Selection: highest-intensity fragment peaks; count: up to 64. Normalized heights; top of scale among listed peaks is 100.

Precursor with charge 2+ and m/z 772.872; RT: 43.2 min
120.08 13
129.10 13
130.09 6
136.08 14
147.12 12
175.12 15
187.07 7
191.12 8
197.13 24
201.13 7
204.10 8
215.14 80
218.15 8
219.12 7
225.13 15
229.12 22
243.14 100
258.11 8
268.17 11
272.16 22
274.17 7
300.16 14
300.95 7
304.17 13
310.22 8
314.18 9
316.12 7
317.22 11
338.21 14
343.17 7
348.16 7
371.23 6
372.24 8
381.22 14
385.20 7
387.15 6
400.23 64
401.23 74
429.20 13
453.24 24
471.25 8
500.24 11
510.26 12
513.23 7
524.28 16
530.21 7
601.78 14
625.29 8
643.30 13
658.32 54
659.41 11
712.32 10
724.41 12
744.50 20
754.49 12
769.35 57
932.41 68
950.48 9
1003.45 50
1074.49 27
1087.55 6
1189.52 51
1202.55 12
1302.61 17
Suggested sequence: ELIDAAYGSDEYAK (confidence 0.99)
Calculated mass: 1543.7042 Da
Explained intensity: 55%
Bond coverage: 12 of 13
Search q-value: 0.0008
Interpreted peaks:
y1-H2O	129.10
y1-NH3	130.09
imm Y	136.08
y1	147.12
int. DA	187.07
y2-NH3	201.13
a2	215.14
y2	218.15
b2-H2O	225.13
int. ID	229.12
b2	243.14
int. DAA	258.11
int. IDA	300.16
b3-H2O	338.21
y3	381.22
b4-H2O	453.24
b4	471.25
y4	510.26
b5-H2O	524.28
y5	625.29
y6	712.32
y7	769.35
y8	932.41
y9	1003.45
y10	1074.49
y11	1189.52
y12	1302.61

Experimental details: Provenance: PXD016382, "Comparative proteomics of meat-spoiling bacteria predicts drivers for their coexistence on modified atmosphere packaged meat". Experimental condition: material: bacterial cells; medium: meat simulation medium; time: exponential growth phase. Digestion: trypsin. Mass spectrometer Q Exactive HF-X, fragmentation HCD.